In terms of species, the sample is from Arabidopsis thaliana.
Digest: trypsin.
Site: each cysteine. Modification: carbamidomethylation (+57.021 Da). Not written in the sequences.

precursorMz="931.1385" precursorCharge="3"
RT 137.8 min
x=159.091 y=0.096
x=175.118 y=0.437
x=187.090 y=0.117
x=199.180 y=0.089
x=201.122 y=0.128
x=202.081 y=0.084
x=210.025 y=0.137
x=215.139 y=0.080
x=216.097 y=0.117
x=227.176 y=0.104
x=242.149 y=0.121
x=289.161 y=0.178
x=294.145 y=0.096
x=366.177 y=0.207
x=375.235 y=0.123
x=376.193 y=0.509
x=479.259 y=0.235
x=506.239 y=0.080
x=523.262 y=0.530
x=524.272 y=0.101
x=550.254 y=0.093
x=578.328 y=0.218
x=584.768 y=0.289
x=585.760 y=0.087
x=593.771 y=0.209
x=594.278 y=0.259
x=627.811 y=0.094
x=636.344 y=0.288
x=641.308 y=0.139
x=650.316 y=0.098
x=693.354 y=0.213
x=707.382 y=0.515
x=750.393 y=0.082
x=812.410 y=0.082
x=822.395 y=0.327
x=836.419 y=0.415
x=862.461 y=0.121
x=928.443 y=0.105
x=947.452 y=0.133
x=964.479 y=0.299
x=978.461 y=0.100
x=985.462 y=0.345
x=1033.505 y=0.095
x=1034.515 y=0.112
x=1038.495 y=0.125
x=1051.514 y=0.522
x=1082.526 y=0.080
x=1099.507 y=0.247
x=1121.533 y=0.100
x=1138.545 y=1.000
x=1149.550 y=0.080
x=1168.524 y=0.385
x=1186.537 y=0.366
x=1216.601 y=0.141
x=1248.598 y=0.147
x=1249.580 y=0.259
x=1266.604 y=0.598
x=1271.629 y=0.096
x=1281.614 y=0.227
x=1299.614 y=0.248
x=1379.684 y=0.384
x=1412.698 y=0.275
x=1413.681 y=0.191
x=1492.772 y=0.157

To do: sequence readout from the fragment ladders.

With a charge of 3+, the precursor at m/z 931.1385 amounts to 2790.394 Da as a neutral molecule.

y series from the C-terminal end, starting value H2O + H+ (19.018):
y1 175.118: +156.100 = R
y2 289.161: +114.043 = N
y3 376.193: +87.032 = S
y4 523.262: +147.069 = F
y5 636.344: +113.082 = L/I
y6 707.382: +71.038 = A
y7 836.419: +129.037 = E
y8 964.479: +128.060 = Q
y9 1051.514: +87.035 = S
y10 1138.545: +87.031 = S
y11 1266.604: +128.059 = Q
y12 1379.684: +113.080 = L/I
y13 1492.772: +113.088 = L/I
Taking the last y ion from MH+ leaves 1298.63 = an open gap

Start at 1.007 (a proton) and follow the b series from the N-terminus:
b(n) 366.177: +365.170 = an open gap
b(n) 479.259: +113.082 = L/I
b(n) 578.328: +99.069 = V
b(n) 693.354: +115.026 = D
b(n) 822.395: +129.041 = E
b(n) 985.462: +163.067 = Y
b(n) 1099.507: +114.045 = N
b(n) 1186.537: +87.030 = S
b(n) 1299.614: +113.077 = L/I
b(n) 1412.698: +113.084 = L/I

Result: {365.170}LVDEYNSLLLQSSQEALFSNR, incomplete where a mass is shown. Each L may be isoleucine.

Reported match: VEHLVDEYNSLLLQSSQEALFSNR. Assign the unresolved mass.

365.170: VEH, 365.170 by calculation
Calculated mass 2790.382 Da; observed 2790.394 Da.

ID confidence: near certain
Fragment assignments:
175.118,y1
199.180,int(LL-CO)
201.122,a2
202.081,int(NS)
216.097,int(QS)
227.176,int(LL)
242.149,int(LQ)
289.161,y2
366.177,b3
376.193,y3
479.259,b4
506.239,y4-NH3
523.262,y4
550.254,b9++
578.328,b5
584.768,b10-H2O++
593.771,b10++
636.344,y5
641.308,b11-H2O++
650.316,b11++
693.354,b6
707.382,y6
822.395,b7
836.419,y7
947.452,y8-NH3
964.479,y8
985.462,b8
1033.505,y9-H2O
1034.515,y9-H2O M+1
1051.514,y9
1099.507,b9
1138.545,y10
1168.524,b10-H2O
1186.537,b10
1248.598,y11-H2O
1249.580,y11-NH3
1266.604,y11
1271.629,a11
1281.614,b11-H2O
1299.614,b11
1379.684,y12
1412.698,b12
1492.772,y13